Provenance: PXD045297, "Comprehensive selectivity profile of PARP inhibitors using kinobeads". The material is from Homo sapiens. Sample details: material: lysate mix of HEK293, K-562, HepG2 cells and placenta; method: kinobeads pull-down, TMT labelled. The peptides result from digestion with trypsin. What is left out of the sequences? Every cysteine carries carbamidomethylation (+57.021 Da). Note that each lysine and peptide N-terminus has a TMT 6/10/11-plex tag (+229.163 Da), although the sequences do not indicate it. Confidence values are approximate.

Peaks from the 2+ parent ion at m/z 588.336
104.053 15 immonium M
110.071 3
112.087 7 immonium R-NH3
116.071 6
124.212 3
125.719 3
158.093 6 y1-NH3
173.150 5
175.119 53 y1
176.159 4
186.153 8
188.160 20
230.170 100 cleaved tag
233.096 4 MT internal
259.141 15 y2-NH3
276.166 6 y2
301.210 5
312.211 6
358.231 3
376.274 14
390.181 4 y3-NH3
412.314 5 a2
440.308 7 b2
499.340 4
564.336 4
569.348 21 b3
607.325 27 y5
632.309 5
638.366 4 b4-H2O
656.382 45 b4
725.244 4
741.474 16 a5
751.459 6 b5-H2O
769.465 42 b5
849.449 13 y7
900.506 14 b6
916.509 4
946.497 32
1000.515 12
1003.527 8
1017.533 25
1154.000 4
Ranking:
#1 PIESLMTR [0.99]
Chemical formula: C48[13C]4H91N12[15N]O15S; Calculated mass: 1174.6583 Da; Intensity explained: 69%; Cleavages seen: 7 of 7; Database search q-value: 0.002; Organism: Homo sapiens; Residues the ladder does not order: none